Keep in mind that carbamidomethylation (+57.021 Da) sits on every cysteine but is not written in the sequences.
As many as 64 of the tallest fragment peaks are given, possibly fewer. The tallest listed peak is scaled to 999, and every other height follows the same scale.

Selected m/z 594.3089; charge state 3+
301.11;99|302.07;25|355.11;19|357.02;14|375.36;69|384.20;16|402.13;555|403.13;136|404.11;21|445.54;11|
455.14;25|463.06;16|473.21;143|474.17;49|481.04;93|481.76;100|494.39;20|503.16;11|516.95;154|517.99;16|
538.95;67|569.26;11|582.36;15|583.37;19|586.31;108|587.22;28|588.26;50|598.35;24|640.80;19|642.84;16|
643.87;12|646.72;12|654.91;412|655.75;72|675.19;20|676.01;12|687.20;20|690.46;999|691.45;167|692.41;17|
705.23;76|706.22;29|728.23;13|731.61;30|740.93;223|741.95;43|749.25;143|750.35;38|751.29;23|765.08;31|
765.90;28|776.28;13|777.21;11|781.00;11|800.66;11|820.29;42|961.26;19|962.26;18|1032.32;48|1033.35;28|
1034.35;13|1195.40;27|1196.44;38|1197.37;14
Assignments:
- 301.11: y3+
- 375.36: y7++
- 402.13: y4+
- 403.13: y4+ isotope
- 455.14: y5-H2O+
- 473.21: y5+
- 474.17: y5+ isotope
- 481.04: b9++
- 516.95: b10++
- 538.95: y11++
- 586.31: y6+
- 587.22: y6+ isotope
- 588.26: precursor-H2O+++
- 598.35: b11++
- 654.91: b12++
- 687.20: b6-H2O+
- 690.46: b13++
- 705.23: b6+
- 706.22: b6+ isotope
- 740.93: b14++
- 749.25: y7+
- 750.35: y7+ isotope
- 820.29: y8+
- 1032.32: b10+
- 1033.35: b10+ isotope
- 1195.40: b11+
Peptide call: YADELIANAAYIATPGK 99%
PTMs: none
Theoretical neutral mass: 1779.9043 Da
Explained intensity: 79%
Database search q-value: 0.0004
Neutral mass: 1779.905 Da

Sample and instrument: Peptides were generated by digestion with trypsin. Note that fragmentation was by CID. Fragment masses are of low resolution, good to about 0.5 m/z.